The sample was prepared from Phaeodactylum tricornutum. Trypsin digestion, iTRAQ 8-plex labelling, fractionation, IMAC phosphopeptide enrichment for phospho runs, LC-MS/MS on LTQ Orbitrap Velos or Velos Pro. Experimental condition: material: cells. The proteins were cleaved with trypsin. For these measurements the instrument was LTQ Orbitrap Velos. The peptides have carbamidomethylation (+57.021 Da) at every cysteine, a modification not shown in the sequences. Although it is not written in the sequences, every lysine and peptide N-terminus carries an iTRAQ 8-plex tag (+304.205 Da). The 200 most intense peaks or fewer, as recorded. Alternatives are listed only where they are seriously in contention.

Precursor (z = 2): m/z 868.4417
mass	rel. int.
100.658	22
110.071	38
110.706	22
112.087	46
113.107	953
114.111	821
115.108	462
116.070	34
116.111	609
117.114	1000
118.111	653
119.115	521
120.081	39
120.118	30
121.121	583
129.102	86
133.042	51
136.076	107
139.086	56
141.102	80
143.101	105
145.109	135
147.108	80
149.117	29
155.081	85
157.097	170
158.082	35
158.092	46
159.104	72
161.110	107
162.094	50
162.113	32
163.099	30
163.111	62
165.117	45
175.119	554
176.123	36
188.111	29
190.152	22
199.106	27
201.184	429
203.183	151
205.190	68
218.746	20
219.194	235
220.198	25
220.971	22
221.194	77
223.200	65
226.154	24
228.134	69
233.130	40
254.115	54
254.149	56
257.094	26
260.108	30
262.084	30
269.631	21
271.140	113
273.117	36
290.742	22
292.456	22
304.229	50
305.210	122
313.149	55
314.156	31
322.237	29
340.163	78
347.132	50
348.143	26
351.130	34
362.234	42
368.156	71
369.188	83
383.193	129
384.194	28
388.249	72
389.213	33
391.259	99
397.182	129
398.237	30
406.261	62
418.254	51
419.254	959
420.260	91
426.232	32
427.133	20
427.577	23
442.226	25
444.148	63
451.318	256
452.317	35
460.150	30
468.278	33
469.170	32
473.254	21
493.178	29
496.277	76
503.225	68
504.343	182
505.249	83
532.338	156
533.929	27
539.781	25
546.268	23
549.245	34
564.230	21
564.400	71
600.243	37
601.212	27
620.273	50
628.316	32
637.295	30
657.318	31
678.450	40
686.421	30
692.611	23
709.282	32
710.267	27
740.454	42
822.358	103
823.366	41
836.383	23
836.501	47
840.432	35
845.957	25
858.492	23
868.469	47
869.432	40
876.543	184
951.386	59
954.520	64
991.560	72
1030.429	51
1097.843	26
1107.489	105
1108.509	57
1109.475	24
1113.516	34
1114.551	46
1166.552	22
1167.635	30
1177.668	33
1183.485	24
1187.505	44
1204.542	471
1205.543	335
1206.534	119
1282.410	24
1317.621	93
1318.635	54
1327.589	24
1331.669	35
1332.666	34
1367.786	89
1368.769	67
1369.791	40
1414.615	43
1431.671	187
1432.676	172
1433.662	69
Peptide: NLPGVELCCVDR
Reliability: very high
Modifications: only the fixed ones; Elemental formula: C65[13C]7H122N21[15N]O23S2; Explained intensity: 57%; Neutral mass: 1734.869 Da
Peak identities:
175.119,y1
389.213,y3
549.245,y4
709.282,y5
822.358,y6
1107.489,y9
1204.542,y10
1317.621,y11
419.254,b1
532.338,b2
686.421,b4
158.092,y1-NH3
273.117,y2-NH3
1187.505,y10-NH3
391.259,a1
504.343,a2
254.149,int. PGV
383.193,int. PGVE
496.277,int. PGVEL
112.087,Imm-R-NH3
133.042,Imm-C(cam)
305.210,whole tag
113.107,tag reporter
114.111,tag reporter
115.108,tag reporter
116.111,tag reporter
117.114,tag reporter
118.111,tag reporter
119.115,tag reporter
120.118,tag reporter
121.121,tag reporter
176.123,y1 isotope
384.194,int. PGVE isotope
420.260,b1 isotope
823.366,y6 isotope
1205.543,y10 isotope
1318.635,y11 isotope